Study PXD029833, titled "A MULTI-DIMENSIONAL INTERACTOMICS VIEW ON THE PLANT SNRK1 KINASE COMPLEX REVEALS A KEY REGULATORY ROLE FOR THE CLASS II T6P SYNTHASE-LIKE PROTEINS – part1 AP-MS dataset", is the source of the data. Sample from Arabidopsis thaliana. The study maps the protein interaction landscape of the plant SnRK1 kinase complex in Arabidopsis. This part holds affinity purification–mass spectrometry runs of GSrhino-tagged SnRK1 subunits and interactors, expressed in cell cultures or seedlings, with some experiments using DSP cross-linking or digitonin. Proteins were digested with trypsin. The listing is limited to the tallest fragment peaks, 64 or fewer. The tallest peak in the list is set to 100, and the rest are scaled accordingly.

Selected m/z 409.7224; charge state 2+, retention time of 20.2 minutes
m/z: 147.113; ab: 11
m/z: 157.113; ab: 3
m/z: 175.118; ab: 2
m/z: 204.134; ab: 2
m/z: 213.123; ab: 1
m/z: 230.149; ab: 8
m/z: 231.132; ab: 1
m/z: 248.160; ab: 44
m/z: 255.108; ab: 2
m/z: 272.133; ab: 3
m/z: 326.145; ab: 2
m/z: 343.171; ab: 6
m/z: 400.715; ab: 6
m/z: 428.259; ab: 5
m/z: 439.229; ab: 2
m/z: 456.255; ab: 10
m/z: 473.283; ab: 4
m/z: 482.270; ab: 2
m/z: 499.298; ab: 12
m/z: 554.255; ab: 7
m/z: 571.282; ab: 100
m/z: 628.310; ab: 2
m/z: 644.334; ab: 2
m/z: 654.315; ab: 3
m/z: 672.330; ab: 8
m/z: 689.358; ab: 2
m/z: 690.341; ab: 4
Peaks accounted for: y1 (147.113); y2 (248.160); b2 (272.133); b3 (343.171); b4 (456.255); b5 (571.282); b6 (672.330); y2-H2O (230.149); y2-NH3 (231.132); b2-NH3 (255.108); b3-NH3 (326.145); b4-NH3 (439.229); b5-NH3 (554.255); b6-H2O (654.315); a4 (428.259); a6 (644.334); p-H2O²⁺ (400.715)
Hits: {"RDAIDTK": "99%"}
PTMs: none | Elemental formula: C33H59N11O13 | Precursor error: +1.1 ppm | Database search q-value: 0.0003